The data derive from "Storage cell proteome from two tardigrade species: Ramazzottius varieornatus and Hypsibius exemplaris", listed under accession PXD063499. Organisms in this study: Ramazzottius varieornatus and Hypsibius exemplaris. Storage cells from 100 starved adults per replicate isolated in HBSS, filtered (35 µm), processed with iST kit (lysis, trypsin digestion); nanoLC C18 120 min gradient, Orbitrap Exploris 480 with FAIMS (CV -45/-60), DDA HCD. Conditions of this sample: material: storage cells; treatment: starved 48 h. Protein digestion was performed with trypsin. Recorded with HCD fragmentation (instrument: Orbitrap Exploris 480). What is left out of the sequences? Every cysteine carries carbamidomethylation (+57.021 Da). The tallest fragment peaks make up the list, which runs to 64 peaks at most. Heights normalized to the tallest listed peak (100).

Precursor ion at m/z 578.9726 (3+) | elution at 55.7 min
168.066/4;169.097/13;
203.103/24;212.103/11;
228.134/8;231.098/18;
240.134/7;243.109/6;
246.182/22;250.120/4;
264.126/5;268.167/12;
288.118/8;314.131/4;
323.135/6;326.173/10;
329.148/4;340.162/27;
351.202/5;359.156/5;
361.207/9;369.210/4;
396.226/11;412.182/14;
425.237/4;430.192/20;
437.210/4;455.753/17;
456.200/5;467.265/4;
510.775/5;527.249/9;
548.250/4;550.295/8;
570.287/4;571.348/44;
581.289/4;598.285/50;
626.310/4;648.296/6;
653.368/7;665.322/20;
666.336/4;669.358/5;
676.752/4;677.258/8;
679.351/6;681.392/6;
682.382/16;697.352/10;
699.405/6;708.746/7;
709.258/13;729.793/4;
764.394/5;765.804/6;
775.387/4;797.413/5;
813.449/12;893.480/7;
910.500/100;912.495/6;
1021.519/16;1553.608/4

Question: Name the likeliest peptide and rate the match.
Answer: TEGAAPAVQPNQPIDVK
Match confidence: 0.99

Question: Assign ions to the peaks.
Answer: {"169.097": "internal AP", "203.103": "a2", "212.103": "internal PN", "228.134": "internal VQ", "231.098": "b2", "240.134": "internal AAP", "243.109": "internal NQ", "246.182": "y2", "268.167": "internal PAV", "288.118": "b3", "326.173": "internal PID", "329.148": "internal EGAA", "340.162": "internal QPN", "359.156": "b4", "361.207": "y3", "396.226": "internal PAVQ", "412.182": "b5-18", "425.237": "internal PIDV", "430.192": "b5", "455.753": "y8^2", "510.775": "y9-18^2", "527.249": "b6", "570.287": "a7", "571.348": "y5", "598.285": "b7", "653.368": "y12^2", "665.322": "internal PNQPID", "669.358": "a8", "679.351": "b8-18", "681.392": "y6-18", "682.382": "y6-17", "697.352": "b8", "699.405": "y6", "813.449": "y7", "893.480": "y8-17", "910.500": "y8", "1021.519": "y9-17"}